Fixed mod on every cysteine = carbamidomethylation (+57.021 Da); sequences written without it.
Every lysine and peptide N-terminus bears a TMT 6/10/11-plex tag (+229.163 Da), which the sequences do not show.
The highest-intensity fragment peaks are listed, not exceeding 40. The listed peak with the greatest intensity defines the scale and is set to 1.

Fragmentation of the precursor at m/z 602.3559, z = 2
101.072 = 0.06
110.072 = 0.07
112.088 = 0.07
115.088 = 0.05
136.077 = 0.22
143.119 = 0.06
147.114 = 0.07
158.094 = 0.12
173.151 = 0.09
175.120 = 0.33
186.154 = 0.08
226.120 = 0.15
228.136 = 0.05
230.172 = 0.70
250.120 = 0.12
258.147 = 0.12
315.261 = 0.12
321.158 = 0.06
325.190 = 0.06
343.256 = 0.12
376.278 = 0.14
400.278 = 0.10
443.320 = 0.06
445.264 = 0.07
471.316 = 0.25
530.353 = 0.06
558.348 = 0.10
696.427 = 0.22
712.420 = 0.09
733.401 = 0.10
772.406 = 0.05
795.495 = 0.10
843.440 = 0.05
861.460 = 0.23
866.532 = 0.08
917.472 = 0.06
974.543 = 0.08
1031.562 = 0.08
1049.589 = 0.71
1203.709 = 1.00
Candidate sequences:
#1 IGAPQVAYR, 99%
Share of listed intensity explained: 65%
Cleavages seen: 7 of 8
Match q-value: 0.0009
Protein's organism: Cupriavidus necator
Neutral mass: 1202.697 Da
Residues whose order the peaks leave open: P4-Q5
Fragment ions: parent 1203.709; whole tag 230.172; y1 175.120; b3 471.316; y8 861.460; b5 696.427; imm Y 136.077; GAP internal 226.120; y1-NH3 158.094; b1 343.256; a1 315.261; b2 400.278; b6 795.495; y6 733.401; b7 866.532; imm R-NH3 112.088; y2-NH3 321.158; a3 443.320; PQV internal 325.190; imm Q 101.072

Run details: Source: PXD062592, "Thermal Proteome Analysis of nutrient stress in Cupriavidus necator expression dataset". Sample origin: Cupriavidus necator H16. Cells lysed in urea or heated over a 30–100 °C gradient then lysed; tryptic digestion, TMT-10plex labelling for thermal profiling; nano-LC C18, 300 min gradient; Q Exactive positive mode, top-12 DDA HCD; MaxQuant search. Sample conditions: strain: H16; material: cells. The proteins had been digested by trypsin. What were the spectra measured on? Q Exactive. Processing: isotope clusters collapsed and converted to charge 1; other peaks left as measured.